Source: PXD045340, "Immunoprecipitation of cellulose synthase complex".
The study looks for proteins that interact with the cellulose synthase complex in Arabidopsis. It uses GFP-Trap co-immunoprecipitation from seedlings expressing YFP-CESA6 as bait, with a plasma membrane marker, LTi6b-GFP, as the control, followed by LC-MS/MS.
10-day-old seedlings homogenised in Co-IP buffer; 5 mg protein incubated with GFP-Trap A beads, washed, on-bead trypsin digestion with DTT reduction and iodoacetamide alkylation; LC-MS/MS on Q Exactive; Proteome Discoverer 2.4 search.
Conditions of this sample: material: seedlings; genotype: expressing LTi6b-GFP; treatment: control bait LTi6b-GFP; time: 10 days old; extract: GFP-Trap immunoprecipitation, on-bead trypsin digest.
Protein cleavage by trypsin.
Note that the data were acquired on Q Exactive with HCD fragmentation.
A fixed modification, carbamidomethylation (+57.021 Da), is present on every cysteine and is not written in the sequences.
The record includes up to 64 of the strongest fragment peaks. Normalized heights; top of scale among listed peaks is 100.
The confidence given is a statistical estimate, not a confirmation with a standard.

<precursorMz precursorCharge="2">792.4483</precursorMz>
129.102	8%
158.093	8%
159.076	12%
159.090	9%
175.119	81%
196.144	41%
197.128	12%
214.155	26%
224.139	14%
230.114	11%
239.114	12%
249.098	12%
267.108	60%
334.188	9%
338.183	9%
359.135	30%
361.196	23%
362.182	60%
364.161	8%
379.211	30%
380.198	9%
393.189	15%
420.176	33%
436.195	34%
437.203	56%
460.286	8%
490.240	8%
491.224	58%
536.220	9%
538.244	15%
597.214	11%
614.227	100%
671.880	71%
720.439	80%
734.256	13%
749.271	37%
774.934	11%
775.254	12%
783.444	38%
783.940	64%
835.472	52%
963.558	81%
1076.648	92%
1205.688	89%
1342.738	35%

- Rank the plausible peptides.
  1) QIHEIKDFLLTAR [99%]

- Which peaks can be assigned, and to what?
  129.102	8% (unassigned)
158.093	8% (y1-NH3)
159.076	12% (unassigned)
159.090	9% (unassigned)
175.119	81% (y1)
196.144	41% (unassigned)
197.128	12% (unassigned)
214.155	26% (a2)
224.139	14% (b2-H2O)
230.114	11% (unassigned)
239.114	12% (HE-CO internal)
249.098	12% (HE-H2O internal)
267.108	60% (HE internal)
334.188	9% (unassigned)
338.183	9% (unassigned)
359.135	30% (unassigned)
361.196	23% (b3-H2O)
362.182	60% (b3-NH3)
364.161	8% (unassigned)
379.211	30% (b3)
380.198	9% (unassigned)
393.189	15% (unassigned)
420.176	33% (unassigned)
436.195	34% (unassigned)
437.203	56% (unassigned)
460.286	8% (y4)
490.240	8% (b4-H2O)
491.224	58% (b4-NH3)
536.220	9% (unassigned)
538.244	15% (unassigned)
597.214	11% (unassigned)
614.227	100% (unassigned)
671.880	71% (y11++)
720.439	80% (y6)
734.256	13% (unassigned)
749.271	37% (unassigned)
774.934	11% (unassigned)
775.254	12% (unassigned)
783.444	38% (prec-H2O++)
783.940	64% (prec-NH3++)
835.472	52% (y7)
963.558	81% (y8)
1076.648	92% (y9)
1205.688	89% (y10)
1342.738	35% (y11)

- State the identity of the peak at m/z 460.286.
  Ion y4 is the peak at m/z 460.286: the last 4 residues (LTAR), charge 1+.

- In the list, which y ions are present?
  y1, y4, y6, y7, y8, y9, y10 and y11.

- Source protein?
  Large ribosomal subunit protein eL38z/eL38y (RPL38A, O22860), residues 4 to 16; it is shared, with other genes numbering 4.

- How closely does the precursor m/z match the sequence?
  We calculate m/z 792.4488, so the error is -0.7 ppm.